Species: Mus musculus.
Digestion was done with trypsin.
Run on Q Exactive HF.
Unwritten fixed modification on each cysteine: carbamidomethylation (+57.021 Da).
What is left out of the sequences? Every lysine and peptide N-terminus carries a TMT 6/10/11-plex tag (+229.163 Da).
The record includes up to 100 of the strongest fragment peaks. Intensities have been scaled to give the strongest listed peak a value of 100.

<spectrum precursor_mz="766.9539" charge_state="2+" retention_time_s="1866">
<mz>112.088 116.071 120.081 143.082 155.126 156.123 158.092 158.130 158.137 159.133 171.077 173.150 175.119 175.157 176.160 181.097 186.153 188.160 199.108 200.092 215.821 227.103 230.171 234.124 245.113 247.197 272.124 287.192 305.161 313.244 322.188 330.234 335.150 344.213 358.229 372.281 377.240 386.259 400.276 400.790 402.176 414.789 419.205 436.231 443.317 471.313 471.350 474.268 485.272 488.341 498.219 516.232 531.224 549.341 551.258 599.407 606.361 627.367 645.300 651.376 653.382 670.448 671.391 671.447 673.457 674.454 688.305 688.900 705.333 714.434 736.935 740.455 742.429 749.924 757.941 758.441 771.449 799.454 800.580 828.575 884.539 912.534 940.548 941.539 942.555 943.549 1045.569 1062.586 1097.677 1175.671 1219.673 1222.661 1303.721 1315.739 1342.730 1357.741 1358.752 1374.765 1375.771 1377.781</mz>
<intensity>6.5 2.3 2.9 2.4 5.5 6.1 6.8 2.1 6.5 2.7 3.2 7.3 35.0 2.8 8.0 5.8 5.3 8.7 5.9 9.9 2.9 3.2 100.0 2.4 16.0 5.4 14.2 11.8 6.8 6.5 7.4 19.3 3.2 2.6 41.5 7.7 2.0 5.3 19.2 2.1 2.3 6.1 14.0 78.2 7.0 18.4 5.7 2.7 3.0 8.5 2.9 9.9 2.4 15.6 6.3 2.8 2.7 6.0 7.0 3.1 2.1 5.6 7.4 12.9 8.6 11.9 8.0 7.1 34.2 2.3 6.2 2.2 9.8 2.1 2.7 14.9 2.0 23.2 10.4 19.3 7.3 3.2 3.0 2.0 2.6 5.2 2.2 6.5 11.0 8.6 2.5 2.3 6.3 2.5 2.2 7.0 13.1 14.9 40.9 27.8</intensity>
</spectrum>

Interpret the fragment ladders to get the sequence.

From precursor m/z 766.9539 and charge 2+, the neutral mass comes to 1531.893 Da.

The y ladder begins at 19.018 (water plus a proton) and is read from the C-terminus:
y1 175.119: +156.101 = R
y2 322.188: +147.069 = F
y3 436.231: +114.043 = N
y4 551.258: +115.027 = D
y6 705.333: +154.075 = a mass that would fit G + P
y7 1062.586: +357.253 = K(+229.16)
y8 1175.671: +113.085 = L/I
From the final y ion to the whole peptide (MH+): 357.23 = Q with the terminal +229.16

b series, reading in from the N-terminus, initial value a proton (1.007):
b1 358.229: +357.222 = Q with the terminal +229.16
b2 471.313: +113.084 = L/I
b3 828.575: +357.262 = K(+229.16)
b ion 1097.677: +269.102 = a stretch of undetermined residues
(MH+ - H2O) less the final b ion: 417.21 = a stretch of undetermined residues

That gives QLK[154.075]DNFR; these steps do not settle the rest. I and L are not distinguished.

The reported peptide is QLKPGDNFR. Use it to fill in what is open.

The gap of 154.075 is PG, calculated 154.074.
Calculated mass 1531.888 Da; observed 1531.893 Da.

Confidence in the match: 99%
Interpreted peaks: 112.088: immonium R-NH3; 120.081: immonium F; 158.092: y1-NH3+; 175.119: y1+; 230.171: whole tag; 305.161: y2-NH3+; 322.188: y2+; 330.234: a1+; 358.229: b1+; 419.205: y3-NH3+; 436.231: y3+; 443.317: a2+; 471.313: b2+; 531.224: internal PGDNF; 549.341: b6++; 551.258: y4+; 606.361: b7++; 627.367: internal KPGD; 688.305: y6-NH3+; 705.333: y6+; 757.941: precursor-H2O++; 758.441: precursor-NH3++; 800.580: a3+; 828.575: b3+; 1045.569: y7-NH3+; 1062.586: y7+; 1097.677: b6+; 1175.671: y8+